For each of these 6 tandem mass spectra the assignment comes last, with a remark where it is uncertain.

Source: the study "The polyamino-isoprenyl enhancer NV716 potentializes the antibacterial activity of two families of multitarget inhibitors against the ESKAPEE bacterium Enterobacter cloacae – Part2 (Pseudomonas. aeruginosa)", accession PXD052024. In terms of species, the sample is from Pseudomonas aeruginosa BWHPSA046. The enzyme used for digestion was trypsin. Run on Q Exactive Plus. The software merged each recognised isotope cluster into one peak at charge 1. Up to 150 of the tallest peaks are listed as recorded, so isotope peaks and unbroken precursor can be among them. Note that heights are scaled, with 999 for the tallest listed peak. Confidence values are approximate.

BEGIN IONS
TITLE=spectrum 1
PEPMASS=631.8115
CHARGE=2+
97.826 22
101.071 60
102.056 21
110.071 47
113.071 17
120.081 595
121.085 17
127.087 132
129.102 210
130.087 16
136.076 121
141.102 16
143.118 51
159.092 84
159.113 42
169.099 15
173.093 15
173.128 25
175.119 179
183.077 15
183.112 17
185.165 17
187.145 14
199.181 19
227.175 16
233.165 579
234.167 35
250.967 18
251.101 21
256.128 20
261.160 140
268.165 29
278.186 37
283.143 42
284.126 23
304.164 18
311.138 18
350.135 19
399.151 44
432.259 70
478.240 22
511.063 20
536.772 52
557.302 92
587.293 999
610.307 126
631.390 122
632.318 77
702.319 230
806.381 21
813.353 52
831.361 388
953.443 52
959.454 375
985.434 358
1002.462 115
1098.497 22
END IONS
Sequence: FLK[Carbamyl]EDPWER [good, 90%]
Mods: carbamylation on K3
Formula: C58H83N15O17
Monoisotopic mass: 1261.6091 Da
Bonds covered: 6 of 8
Assigned peaks: 102.056 is imm. E; 120.081 is imm. F; 121.085 is imm. F isotope; 159.092 is imm. W; 175.119 is y(1); 233.165 is a(2); 234.167 is a(2) isotope; 261.160 is b(2); 304.164 is y(2); 432.259 is b(3); 587.293 is y(4); 702.319 is y(5); 813.353 is y(6)-H2O; 831.361 is y(6); 959.454 is b(7); 985.434 is y(7)-NH3; 1002.462 is y(7)

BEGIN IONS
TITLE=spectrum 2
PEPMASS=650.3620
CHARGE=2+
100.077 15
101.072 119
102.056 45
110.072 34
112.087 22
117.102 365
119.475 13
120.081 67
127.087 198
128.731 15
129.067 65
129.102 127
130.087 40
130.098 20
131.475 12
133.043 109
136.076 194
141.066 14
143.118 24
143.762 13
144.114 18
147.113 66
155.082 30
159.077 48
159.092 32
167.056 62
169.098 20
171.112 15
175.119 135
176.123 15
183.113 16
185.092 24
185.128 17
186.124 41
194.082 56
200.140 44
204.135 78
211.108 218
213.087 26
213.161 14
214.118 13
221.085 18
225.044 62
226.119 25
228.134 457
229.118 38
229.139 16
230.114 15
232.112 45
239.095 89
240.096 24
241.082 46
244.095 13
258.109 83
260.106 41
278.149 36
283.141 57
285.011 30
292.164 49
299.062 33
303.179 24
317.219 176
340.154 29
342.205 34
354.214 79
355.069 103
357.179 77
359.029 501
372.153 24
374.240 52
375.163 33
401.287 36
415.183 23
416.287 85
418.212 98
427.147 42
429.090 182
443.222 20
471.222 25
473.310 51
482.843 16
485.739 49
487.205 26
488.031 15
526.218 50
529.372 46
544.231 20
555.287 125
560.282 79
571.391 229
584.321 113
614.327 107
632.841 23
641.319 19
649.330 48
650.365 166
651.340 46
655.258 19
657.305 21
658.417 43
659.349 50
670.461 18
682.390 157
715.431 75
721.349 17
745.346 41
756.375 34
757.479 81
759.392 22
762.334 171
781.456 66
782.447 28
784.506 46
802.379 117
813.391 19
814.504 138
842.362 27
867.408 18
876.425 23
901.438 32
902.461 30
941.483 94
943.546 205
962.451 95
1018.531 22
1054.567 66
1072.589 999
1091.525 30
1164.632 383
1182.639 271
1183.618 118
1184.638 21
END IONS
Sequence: VQEEVE[Carbamidomethyl]IVGIK [tentative, 45%] or VQEE[Carbamidomethyl]VEIVGIK [speculative, 25%]
Same sequence; the site is what is uncertain.
Assigned peaks (top candidate): 101.072 is imm. Q; 102.056 is imm. E; 129.102 is y(1)-H2O; 130.087 is y(1)-NH3; 147.113 is y(1); 200.140 is a(2); 211.108 is b(2)-NH3; 228.134 is b(2); 229.139 is b(2) isotope; 317.219 is y(3); 340.154 is b(3)-NH3; 357.179 is b(3); 415.183 is int. EVE[Carbamidomethyl]; 416.287 is y(4); 529.372 is y(5); 650.365 is prec++; 715.431 is y(6); 814.504 is y(7); 867.408 is b(7)-NH3; 943.546 is y(8); 1072.589 is y(9); 1182.639 is y(10)-H2O; 1183.618 is y(10)-NH3

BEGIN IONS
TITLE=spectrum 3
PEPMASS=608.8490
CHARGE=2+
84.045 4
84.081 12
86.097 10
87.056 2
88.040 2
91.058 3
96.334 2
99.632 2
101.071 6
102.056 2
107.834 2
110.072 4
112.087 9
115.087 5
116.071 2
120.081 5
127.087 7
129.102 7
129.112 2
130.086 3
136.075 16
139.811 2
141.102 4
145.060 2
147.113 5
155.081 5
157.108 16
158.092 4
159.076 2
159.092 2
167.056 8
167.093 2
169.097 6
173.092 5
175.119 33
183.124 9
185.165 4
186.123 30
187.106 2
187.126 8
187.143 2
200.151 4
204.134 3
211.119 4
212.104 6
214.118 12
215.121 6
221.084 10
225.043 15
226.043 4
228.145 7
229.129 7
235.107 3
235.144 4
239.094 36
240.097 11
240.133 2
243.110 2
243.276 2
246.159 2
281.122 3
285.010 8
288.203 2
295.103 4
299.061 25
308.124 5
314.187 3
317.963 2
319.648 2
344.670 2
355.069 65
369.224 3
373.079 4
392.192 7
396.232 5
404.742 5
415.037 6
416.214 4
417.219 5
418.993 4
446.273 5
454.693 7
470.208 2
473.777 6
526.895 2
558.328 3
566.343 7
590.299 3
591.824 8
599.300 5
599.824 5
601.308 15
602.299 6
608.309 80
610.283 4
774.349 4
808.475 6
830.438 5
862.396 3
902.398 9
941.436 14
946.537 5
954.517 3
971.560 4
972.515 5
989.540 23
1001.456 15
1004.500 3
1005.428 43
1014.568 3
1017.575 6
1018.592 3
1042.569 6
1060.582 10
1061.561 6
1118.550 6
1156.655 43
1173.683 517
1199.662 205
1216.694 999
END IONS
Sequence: RAPAAVK[Carbamyl]AYAR [speculative, 35%]
Assigned peaks: 112.087 is imm. R-NH3; 129.112 is a(1); 136.075 is imm. Y; 157.108 is y(1)-H2O; 158.092 is y(1)-NH3; 175.119 is y(1); 200.151 is a(2); 211.119 is b(2)-NH3; 228.145 is b(2); 229.129 is y(2)-NH3; 246.159 is y(2); 369.224 is b(7)++; 392.192 is y(3)-NH3; 396.232 is b(4); 404.742 is b(8)++; 566.343 is b(6); 808.475 is b(8); 954.517 is b(9)-NH3; 971.560 is b(9); 972.515 is y(9)-NH3; 989.540 is y(9); 1042.569 is b(10); 1060.582 is y(10); 1216.694 is prec

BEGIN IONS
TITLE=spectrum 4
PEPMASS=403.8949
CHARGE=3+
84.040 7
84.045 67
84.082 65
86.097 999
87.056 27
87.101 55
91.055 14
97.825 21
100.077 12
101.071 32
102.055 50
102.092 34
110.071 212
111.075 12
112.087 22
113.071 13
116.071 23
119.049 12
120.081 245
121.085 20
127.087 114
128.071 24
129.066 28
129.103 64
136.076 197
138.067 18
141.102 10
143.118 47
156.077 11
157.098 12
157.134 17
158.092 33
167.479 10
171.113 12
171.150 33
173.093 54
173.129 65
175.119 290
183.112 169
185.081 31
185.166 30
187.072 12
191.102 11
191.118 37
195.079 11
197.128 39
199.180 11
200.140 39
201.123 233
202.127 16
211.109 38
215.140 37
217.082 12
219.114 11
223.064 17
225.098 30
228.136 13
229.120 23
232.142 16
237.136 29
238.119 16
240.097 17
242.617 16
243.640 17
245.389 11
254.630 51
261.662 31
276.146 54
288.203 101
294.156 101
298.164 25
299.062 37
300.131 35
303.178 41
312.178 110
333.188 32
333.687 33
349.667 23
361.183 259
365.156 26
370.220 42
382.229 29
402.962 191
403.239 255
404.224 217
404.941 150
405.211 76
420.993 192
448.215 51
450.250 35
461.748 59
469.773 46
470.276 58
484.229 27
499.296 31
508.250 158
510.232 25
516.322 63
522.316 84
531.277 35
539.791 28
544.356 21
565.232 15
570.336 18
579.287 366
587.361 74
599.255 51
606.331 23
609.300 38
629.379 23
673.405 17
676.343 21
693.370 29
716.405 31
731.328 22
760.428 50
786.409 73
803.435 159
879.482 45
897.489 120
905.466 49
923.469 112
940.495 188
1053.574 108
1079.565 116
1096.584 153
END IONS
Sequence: LGVHSEAGK[Carbamyl]LR [good, 90%]
Mods: carbamylation on K9
Formula: C51H88N18O16
Monoisotopic mass: 1208.6626 Da
Bonds covered: 9 of 10
Assigned peaks: 84.045 is imm. E-H2O; 86.097 is imm. L/I; 87.101 is imm. L/I isotope; 102.055 is imm. E; 110.071 is imm. H; 111.075 is imm. H isotope; 112.087 is imm. R-NH3; 143.118 is a(2); 158.092 is y(1)-NH3; 171.113 is b(2); 175.119 is y(1); 288.203 is y(2); 294.156 is int. GVH; 499.296 is y(4)-NH3; 516.322 is y(4); 539.791 is y(10)-H2O++; 570.336 is y(5)-NH3; 587.361 is y(5); 676.343 is b(7)-H2O; 716.405 is y(6); 786.409 is y(7)-NH3; 803.435 is y(7); 923.469 is y(8)-NH3; 940.495 is y(8); 1079.565 is y(10)-NH3; 1096.584 is y(10)

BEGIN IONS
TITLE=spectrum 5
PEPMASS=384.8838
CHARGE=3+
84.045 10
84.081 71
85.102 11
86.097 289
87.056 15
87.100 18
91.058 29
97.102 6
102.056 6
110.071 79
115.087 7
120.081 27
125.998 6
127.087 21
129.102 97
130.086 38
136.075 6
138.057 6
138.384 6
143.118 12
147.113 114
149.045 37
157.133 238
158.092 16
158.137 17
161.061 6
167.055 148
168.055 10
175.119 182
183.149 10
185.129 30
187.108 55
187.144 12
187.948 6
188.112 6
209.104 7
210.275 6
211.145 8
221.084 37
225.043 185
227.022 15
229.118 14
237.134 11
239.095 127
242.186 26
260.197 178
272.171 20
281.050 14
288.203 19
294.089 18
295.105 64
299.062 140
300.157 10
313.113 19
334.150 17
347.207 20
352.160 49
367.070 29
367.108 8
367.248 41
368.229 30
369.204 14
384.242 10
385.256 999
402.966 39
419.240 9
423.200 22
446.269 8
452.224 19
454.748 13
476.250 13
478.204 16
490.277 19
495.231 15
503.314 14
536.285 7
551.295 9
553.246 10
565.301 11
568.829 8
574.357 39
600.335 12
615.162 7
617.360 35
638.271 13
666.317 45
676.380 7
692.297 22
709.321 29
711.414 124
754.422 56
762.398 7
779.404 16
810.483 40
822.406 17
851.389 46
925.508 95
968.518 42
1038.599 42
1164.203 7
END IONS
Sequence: ALDVHAK[Carbamyl]DLK [good, 85%]
Mods: carbamylation on K7
Formula: C50H85N15O16
Monoisotopic mass: 1151.6299 Da
Bonds covered: 6 of 9
Assigned peaks: 84.081 is imm. K-NH3; 86.097 is imm. L/I; 87.100 is imm. L/I isotope; 110.071 is imm. H; 129.102 is y(1)-H2O; 130.086 is y(1)-NH3; 147.113 is y(1); 157.133 is a(2); 158.137 is a(2) isotope; 185.129 is b(2); 242.186 is y(2)-H2O; 260.197 is y(2); 300.157 is b(3); 352.160 is int. DVH; 369.204 is y(6)-NH3++; 423.200 is int. DVHA; 476.250 is y(8)-NH3++; 495.231 is int. HAK[Carbamyl]D; 536.285 is b(5); 600.335 is y(5)-NH3; 617.360 is y(5); 754.422 is y(6); 968.518 is y(8)

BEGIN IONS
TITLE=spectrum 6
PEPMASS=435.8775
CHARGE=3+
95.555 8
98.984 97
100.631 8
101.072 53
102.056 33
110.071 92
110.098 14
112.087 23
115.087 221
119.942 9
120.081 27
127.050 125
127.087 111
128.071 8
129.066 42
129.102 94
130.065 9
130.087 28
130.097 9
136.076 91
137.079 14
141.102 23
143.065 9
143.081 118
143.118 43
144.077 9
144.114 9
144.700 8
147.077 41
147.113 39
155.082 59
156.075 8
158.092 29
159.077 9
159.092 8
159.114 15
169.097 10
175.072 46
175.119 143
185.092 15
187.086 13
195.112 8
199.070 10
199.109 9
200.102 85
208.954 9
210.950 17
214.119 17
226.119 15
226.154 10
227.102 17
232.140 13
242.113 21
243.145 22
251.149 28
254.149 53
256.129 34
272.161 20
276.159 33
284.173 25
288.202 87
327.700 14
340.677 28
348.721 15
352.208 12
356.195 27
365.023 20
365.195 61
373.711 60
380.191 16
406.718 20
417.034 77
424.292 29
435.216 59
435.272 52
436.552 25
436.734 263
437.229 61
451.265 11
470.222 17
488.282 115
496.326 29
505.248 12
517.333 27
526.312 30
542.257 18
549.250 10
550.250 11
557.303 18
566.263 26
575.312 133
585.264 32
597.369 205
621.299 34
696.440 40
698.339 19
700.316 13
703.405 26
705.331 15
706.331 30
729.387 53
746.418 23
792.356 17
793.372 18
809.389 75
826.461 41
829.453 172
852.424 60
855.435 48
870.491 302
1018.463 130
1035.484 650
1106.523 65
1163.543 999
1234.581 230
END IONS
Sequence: AAGAPEEE[Carbamidomethyl]YRR [tentative, 60%] or AAGAPEE[Carbamidomethyl]EYRR [speculative, 5%]
Same sequence; the site is what is uncertain.
Assigned peaks (top candidate): 101.072 is int. AG-CO; 102.056 is imm. E; 112.087 is imm. R-NH3; 115.087 is a(2); 129.066 is int. AG; 136.076 is imm. Y; 137.079 is imm. Y isotope; 141.102 is int. AP-CO; 143.081 is b(2); 158.092 is y(1)-NH3; 169.097 is int. AP; 175.119 is y(1); 199.109 is int. PE-CO; 200.102 is b(3); 226.119 is int. GAP; 227.102 is int. PE; 340.677 is y(4)++; 792.356 is y(5)-NH3; 809.389 is y(5); 1018.463 is y(7)-NH3; 1035.484 is y(7); 1106.523 is y(8); 1163.543 is y(9); 1234.581 is y(10)